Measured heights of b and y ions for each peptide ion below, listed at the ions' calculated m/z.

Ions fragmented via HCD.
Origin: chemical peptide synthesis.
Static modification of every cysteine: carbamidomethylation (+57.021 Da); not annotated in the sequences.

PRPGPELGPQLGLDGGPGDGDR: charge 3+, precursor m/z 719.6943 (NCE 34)
175.119 296 y1
254.161 561 b2
290.146 18 y2
308.638 137 y6(2+)
317.669 28 b6(2+)
337.149 30 y7(2+)
347.167 569 y3
374.211 41 b7(2+)
402.722 110 b8(2+)
408.235 33 b4
451.248 104 b9(2+)
462.194 48 y4
515.277 361 b10(2+)
519.216 84 y5
571.819 79 b11(2+)
600.330 141 b12(2+)
616.269 281 y6
634.331 312 b6
673.290 173 y7
677.323 29 y14(2+)
714.386 34 b14(2+)
730.311 999 y8
747.415 255 b7
804.436 627 b8
845.338 735 y9
901.489 13 b9
952.461 49 y20(2+)
958.422 223 y10
1015.444 854 y11
1029.548 383 b10
1128.528 295 y12
1142.632 60 b11
1199.653 200 b12
1256.587 37 y13
1312.737 16 b13
1353.639 25 y14
1410.661 37 y15
1427.764 21 b14
1541.807 23 b16

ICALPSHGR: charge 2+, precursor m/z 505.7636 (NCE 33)
175.119 93 y1
232.140 40 y2
274.122 224 b2
277.146 75 y5(2+)
333.688 45 y6(2+)
345.159 443 b3
449.222 115 y8(2+)
553.284 999 y5
666.368 220 y6
737.405 534 y7
897.436 209 y8

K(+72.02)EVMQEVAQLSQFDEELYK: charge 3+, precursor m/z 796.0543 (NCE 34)
147.113 215 y1
310.176 350 y2
330.166 304 b2
344.670 43 b5(2+)
409.192 157 b6(2+)
423.260 166 y3
429.234 545 b3
458.726 218 b7(2+)
494.244 79 b8(2+)
552.303 164 y4
558.274 43 b9(2+)
560.275 200 b4
614.816 36 b10(2+)
681.345 220 y5
688.333 290 b5
785.393 31 y13(2+)
796.372 213 y6
817.376 999 b6
916.444 264 b7
943.441 483 y7
987.482 156 b8
1071.499 197 y8
1115.540 144 b9
1158.531 747 y9
1271.615 291 y10
1399.674 106 y11
1470.711 83 y12

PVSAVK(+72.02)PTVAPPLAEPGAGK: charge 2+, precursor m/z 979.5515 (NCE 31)
147.113 74 y1
197.128 316 b2
204.134 110 y2
275.171 69 y3
284.160 301 b3
332.193 76 y4
355.198 864 b4
429.246 641 y5
454.266 869 b5
468.761 24 y10(2+)
511.798 5 b10(2+)
558.288 138 y6
608.850 7 b12(2+)
629.325 77 y7
652.864 37 y14(2+)
654.382 594 b6
765.432 7 b15(2+)
852.483 60 b8
936.515 999 y10
951.551 62 b9
1007.552 238 y11
1022.588 69 b10
1106.620 36 y12
1207.668 27 y13
1304.721 956 y14
1504.837 137 y15
1529.857 15 b15
1603.905 6 y16
1674.943 14 y17
1761.974 2 y18

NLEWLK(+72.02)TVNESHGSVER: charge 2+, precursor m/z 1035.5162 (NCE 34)
175.119 408 y1
228.134 922 b2
304.162 92 y2
357.177 790 b3
543.256 281 b4
547.283 195 y5
656.340 113 b5
684.342 150 y6
707.850 134 y12(2+)
764.392 85 y13(2+)
771.374 332 y7
900.417 203 y8
1014.460 581 y9
1113.528 474 y10
1214.576 999 y11
1414.692 837 y12
1527.776 421 y13
1713.855 225 y14

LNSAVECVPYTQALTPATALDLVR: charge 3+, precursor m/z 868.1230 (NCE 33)
175.119 93 y1
228.134 77 b2
274.187 19 y2
315.166 55 b3
386.203 43 b4
387.271 110 y3
478.282 76 y9(2+)
485.272 63 b5
502.298 37 y4
528.806 25 y10(2+)
614.314 24 b6
615.382 53 y5
686.420 72 y6
774.345 30 b7
787.467 131 y7
858.504 108 y8
865.478 34 y16(2+)
873.413 120 b8
955.557 999 y9
970.466 8 b9
1056.605 325 y10
1133.530 25 b10
1169.689 157 y11
1234.577 28 b11
1240.726 91 y12
1368.785 19 y13
1433.673 17 b13
1469.832 16 y14
1729.948 16 y16

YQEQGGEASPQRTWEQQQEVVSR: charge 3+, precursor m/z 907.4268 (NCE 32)
175.119 270 y1
262.151 114 y2
292.129 919 b2
359.198 23 y6(2+)
361.219 11 y3
421.172 306 b3
460.288 41 y4
549.230 33 b4
589.330 68 y5
606.252 40 b5
695.341 6 y11(2+)
717.389 165 y6
773.392 90 y12(2+)
809.866 52 b14(2+)
837.421 40 y13(2+)
845.448 162 y7
863.353 72 b8
885.948 754 y14(2+)
929.464 393 y15(2+)
950.385 19 b9
964.982 442 y16(2+)
973.506 155 y8
1029.504 130 y17(2+)
1058.014 317 y18(2+)
1086.525 879 y19(2+)
1102.549 120 y9
1150.554 576 y20(2+)
1180.531 12 b20(2+)
1215.076 999 y21(2+)
1279.105 61 y22(2+)
1288.628 33 y10
1389.676 60 y11

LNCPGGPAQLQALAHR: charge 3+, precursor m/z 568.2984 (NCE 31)
175.119 415 y1
192.111 64 y3(2+)
228.134 534 b2
248.653 20 y4(2+)
284.172 55 y5(2+)
312.178 156 y2
383.215 201 y3
388.165 326 b3
404.743 26 y7(2+)
468.772 53 y8(2+)
496.299 184 y4
552.817 81 y10(2+)
567.336 356 y5
581.328 182 y11(2+)
599.261 13 b6
609.839 197 y12(2+)
658.365 999 y13(2+)
695.395 435 y6
738.380 216 y14(2+)
764.888 14 b15(2+)
795.402 47 y15(2+)
808.479 273 y7
895.409 17 b9
936.537 32 y8
1007.574 25 y9
1104.627 53 y10
1161.649 25 y11
1218.670 25 y12
1320.673 29 b13